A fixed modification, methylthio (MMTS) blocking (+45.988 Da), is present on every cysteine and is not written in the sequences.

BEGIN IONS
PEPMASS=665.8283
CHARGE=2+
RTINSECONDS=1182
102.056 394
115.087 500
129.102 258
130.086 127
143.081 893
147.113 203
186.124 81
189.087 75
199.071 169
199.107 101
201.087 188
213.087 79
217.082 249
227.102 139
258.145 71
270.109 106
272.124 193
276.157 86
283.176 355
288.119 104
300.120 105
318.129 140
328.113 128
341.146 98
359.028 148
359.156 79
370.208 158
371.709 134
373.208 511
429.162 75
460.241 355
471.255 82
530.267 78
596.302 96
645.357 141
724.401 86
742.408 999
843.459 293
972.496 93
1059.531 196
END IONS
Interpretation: AAESETPGKSPEK (99%)
Error: +0.6 ppm
Explained intensity: 94%
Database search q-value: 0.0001
Observed mass: 1329.642 Da
Peak annotations:
- 742.408: y7
- 143.081: b2
- 373.208: y3
- 115.087: a2
- 102.056: E immonium
- 283.176: internal PGK
- 460.241: y4
- 843.459: y8
- 129.102: y1-H2O
- 217.082: internal ES
- 147.113: y1
- 1059.531: y10
- 272.124: b3
- 201.087: internal AE
- 199.071: internal ES-H2O
- 370.208: internal PGKS
- 645.357: y6
- 318.129: internal SET
- 227.102: internal PE
- 371.709: y7^2
- 130.086: y1-NH3
- 270.109: internal AES-H2O
- 300.120: internal SET-H2O
- 288.119: internal AES
- 199.107: internal TP
- 341.146: b4-H2O
- 596.302: internal PGKSPE
- 972.496: y9
- 276.157: y2
- 724.401: y7-H2O
- 186.124: internal GK
- 359.156: b4
- 530.267: y10^2
- 189.087: internal ES-CO
- 258.145: y2-H2O

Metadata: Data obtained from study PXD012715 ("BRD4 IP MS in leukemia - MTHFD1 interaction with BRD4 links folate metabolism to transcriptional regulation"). Sample from Homo sapiens. The sample: strain: MV4-11; material: nuclear extract of leukemia cells; treatment: anti-BRD4 pull-down; extract: BRD4 immunopurification, on-bead digest. The digestion used trypsin. The peptide ions were fragmented by HCD; the mass spectrometer was Q Exactive.